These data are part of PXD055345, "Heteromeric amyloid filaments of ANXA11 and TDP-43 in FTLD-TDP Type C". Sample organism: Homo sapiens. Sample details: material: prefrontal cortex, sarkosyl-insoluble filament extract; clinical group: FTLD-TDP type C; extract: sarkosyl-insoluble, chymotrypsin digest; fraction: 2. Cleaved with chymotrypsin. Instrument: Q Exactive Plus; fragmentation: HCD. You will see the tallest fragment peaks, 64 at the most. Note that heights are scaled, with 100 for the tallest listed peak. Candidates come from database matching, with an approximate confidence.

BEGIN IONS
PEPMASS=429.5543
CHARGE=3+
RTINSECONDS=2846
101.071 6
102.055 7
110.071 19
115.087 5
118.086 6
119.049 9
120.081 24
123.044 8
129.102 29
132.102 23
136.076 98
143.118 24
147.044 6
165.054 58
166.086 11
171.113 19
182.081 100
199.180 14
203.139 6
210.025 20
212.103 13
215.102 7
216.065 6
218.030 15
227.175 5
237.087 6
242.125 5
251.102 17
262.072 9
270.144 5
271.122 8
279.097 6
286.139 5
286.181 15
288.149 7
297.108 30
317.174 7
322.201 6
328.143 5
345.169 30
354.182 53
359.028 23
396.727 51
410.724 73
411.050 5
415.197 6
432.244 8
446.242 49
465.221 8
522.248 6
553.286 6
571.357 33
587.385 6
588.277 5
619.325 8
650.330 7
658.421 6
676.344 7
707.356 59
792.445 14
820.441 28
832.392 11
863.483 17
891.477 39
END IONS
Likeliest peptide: HRVAGEGLAVDY - confident, 99%
PTMs: none
Chemical formula: C56H87N17O18
Calculated monoisotopic mass: 1285.6415 Da
Error: -0.3 ppm
Matched intensity: 54%
Bond coverage: 6 of 11
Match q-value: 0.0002
Protein: AP-3 complex subunit beta-2 (AP3B2, Q13367)
Location: 864-875
Species: Homo sapiens
Ion assignments:
102.055 → imm. E
110.071 → imm. H
136.076 → imm. Y
143.118 → int. VA-CO
171.113 → int. VA
182.081 → y1
215.102 → int. VD
279.097 → y2-H2O
286.139 → int. AVD
297.108 → y2
354.182 → b7 2+
410.724 → b8 2+
446.242 → b9 2+
553.286 → b11 2+
650.330 → b6
707.356 → b7
792.445 → a8
820.441 → b8
863.483 → a9
891.477 → b9